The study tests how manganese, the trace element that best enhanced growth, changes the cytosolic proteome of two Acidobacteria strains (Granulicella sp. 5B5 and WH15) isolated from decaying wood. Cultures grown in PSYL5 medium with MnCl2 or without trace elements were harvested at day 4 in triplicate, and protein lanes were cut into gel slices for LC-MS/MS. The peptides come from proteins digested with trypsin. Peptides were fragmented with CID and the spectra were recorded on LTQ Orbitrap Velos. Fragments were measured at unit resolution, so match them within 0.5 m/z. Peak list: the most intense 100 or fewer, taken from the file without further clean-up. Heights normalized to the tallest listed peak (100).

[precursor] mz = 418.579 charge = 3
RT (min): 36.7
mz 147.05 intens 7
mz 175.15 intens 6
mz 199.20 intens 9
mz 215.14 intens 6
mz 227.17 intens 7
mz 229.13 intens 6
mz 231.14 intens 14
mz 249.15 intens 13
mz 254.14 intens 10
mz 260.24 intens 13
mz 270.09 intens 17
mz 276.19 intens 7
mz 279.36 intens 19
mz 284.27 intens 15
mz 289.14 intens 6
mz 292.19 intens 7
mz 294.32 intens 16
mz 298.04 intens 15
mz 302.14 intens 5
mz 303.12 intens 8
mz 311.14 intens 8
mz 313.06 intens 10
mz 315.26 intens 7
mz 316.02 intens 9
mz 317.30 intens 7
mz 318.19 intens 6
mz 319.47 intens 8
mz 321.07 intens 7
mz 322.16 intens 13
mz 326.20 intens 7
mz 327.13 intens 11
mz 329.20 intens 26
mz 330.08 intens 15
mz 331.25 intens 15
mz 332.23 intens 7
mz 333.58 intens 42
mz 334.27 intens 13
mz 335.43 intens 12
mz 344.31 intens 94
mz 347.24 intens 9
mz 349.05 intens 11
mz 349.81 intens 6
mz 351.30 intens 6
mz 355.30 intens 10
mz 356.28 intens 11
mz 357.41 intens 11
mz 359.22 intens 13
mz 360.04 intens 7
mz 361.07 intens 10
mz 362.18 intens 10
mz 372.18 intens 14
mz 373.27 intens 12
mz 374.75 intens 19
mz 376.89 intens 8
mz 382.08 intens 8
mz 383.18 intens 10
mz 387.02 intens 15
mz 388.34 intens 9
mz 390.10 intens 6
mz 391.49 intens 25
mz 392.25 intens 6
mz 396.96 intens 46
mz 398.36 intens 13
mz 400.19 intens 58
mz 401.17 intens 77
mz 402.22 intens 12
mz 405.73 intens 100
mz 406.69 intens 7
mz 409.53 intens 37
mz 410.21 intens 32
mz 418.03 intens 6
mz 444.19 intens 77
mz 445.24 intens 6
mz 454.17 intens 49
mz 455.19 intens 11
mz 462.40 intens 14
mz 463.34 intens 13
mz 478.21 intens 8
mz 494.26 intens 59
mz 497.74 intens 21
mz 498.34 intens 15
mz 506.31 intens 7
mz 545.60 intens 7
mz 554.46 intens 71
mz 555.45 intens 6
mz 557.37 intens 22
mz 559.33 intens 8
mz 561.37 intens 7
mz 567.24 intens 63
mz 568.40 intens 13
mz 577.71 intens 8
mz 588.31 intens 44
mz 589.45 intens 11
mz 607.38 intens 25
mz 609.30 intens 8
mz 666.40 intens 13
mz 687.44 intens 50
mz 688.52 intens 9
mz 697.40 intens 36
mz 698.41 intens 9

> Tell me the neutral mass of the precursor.
1252.715 Da, from (m/z − 1.00728) × 3.

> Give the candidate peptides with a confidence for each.
RPEAIVEQAIK (prob. 0.99)

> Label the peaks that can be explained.
y6++ = 344.31, y7++ = 401.17, b10++ = 554.46, b5 = 567.24, y6 = 687.44, b4 = 454.17, y5 = 588.31, b6++ = 333.58, b9++ = 497.74, y3 = 331.25, b5++ = 284.27, b8++ = 462.40, b6 = 666.40, b5 isotope = 568.40, y2 = 260.24, b7++ = 398.36, b4 isotope = 455.19, y5 isotope = 589.45, b3 = 383.18, b2 = 254.14, y6 isotope = 688.52, y1 = 147.05

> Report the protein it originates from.
Large ribosomal subunit protein uL13 (rplM, A0A4Q0SVR0, Granulicella sibirica), residues 98 to 108.

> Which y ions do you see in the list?
y1, y2, y3, y5, y6 and y7.

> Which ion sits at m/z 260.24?
The peak at m/z 260.24 is y2: the last 2 residues (IK), charge 1+.

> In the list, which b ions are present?
b2, b3, b4, b5, b6, b7, b8, b9 and b10.